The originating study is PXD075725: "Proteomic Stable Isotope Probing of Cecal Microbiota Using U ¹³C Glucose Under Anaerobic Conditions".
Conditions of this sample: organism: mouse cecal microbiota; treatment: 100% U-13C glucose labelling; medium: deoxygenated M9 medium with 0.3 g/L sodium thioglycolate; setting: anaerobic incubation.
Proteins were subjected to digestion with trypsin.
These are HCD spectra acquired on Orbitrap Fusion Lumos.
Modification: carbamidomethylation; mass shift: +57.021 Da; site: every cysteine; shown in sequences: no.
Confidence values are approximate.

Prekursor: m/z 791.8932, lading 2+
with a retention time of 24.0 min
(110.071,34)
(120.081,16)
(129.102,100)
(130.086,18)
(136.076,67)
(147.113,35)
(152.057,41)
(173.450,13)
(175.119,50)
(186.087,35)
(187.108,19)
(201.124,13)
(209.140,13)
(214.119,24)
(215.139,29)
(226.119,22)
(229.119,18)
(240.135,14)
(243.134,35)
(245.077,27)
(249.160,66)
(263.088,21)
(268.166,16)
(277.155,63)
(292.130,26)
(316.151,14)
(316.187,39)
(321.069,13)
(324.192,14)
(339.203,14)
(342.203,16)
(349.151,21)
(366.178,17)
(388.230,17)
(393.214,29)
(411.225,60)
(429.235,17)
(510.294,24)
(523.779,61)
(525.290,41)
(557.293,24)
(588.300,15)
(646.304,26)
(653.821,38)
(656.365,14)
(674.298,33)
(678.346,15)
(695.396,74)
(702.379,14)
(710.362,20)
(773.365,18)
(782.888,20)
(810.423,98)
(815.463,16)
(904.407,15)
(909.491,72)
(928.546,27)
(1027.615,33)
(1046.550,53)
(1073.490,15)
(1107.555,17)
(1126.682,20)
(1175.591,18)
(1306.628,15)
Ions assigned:
mz,ion
110.071,immonium H
136.076,immonium Y
175.119,y1
214.119,internal NV
249.160,a2
277.155,b2
366.178,internal EHV
388.230,y3
523.779,y9²⁺
525.290,y4
588.300,y10²⁺
646.304,b11-H2O²⁺
653.821,y11²⁺
674.298,b5
695.396,y6
710.362,y12²⁺
773.365,b6
782.888,precursor-H2O²⁺
810.423,y7
909.491,y8
1046.550,y9
1175.591,y10
1306.628,y11
ID: YLMEHVDGIHNVR (confident)
Modifications: none
Calculated monoisotopic mass: 1581.7722 Da
Mass error: -0.2 ppm
Explained intensity: 49%
Order not shown by the fragments: G8-I9, N11-V12